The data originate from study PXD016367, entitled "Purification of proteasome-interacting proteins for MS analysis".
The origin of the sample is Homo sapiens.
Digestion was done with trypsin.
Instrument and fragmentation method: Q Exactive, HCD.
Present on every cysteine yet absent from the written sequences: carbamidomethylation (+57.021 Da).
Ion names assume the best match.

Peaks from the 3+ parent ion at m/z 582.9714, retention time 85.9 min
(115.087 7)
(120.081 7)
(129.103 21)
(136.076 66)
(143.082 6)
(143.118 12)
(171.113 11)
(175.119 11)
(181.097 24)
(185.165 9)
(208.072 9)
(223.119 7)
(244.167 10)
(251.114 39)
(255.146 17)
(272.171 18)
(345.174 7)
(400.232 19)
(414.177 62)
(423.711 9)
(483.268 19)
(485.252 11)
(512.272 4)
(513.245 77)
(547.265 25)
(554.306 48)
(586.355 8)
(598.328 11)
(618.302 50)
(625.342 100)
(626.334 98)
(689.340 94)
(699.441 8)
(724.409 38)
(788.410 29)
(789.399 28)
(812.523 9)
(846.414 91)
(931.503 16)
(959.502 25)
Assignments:
175.119 y(1) +R
272.171 y(2) +P
400.232 y(3) +Q
547.265 y(4) +M[Oxidation]
618.302 y(5) +A
689.340 y(6) +A
345.174 y(6)++
788.410 y(7) +V
251.114 b(2) +[Delta:H(2)C(2)]-SH
414.177 b(3) +Y
513.245 b(4) +V
626.334 b(5) +L
789.399 b(6) +Y
846.414 b(7) +G
423.711 b(7)++
959.502 b(8) +L
255.146 y(2)-NH3
483.268 y(4)-CH4SO
554.306 y(5)-CH4SO
625.342 y(6)-CH4SO
724.409 y(7)-CH4SO
223.119 a(2)
485.252 a(4)
931.503 a(8)
115.087 internal-AA-CO
143.082 internal-AA
143.118 internal-GL-CO
171.113 internal-GL
136.076 immonium Y
Candidates:
1. [Delta:H(2)C(2)]-SHYVLYGLVAAM[Oxidation]QPR, probability 0.80